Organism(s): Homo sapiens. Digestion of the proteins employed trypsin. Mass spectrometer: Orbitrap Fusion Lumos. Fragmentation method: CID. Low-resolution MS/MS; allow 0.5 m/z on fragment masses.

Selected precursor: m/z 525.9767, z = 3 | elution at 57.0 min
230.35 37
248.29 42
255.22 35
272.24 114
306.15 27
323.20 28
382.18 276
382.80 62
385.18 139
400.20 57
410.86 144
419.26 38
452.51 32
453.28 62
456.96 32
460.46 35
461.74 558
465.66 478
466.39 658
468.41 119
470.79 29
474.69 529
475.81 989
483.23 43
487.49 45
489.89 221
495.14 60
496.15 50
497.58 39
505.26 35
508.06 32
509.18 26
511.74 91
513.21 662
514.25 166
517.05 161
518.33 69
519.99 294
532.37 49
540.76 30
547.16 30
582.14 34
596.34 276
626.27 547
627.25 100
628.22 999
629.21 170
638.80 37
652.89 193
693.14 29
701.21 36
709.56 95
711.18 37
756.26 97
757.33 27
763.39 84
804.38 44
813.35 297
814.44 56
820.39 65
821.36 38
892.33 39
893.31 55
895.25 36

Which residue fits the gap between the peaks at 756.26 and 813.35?
Difference 57.09, in line with glycine (G) (residue mass 57.02).

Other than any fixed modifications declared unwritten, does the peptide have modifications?
Yes. Mods: a TMT 6/10/11-plex tag on the N-terminus.

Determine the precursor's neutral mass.
A neutral mass of 1574.908 Da follows from (m/z − 1.00728) × 3.

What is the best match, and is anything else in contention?
[TMT6plex]-GIIDQGHIQLPR
Est. probability: 0.99

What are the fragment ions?
382.18 [b2-H2O or y6++], 385.18 [y3], 400.20 [b2], 410.86 [y7++], 474.69 [y8++], 475.81 [b7++], 513.21 [y4 or b3], 519.99 [p-H2O+++], 596.34 [b9++], 626.27 [y5], 627.25 [y5 iso1], 628.22 [b4], 629.21 [b4 iso1], 652.89 [b10++], 756.26 [b5], 757.33 [b5 iso1], 763.39 [y6], 813.35 [b6], 814.44 [b6 iso1], 820.39 [y7], 821.36 [y7 iso1]

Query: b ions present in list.
b2, b4, b5, b6, b7, b9 and b10.

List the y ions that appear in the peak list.
y3, y5, y6, y7 and y8.

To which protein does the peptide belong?
Trinucleotide repeat-containing gene 6C protein (TNRC6C, Q9HCJ0), residues 635 to 646.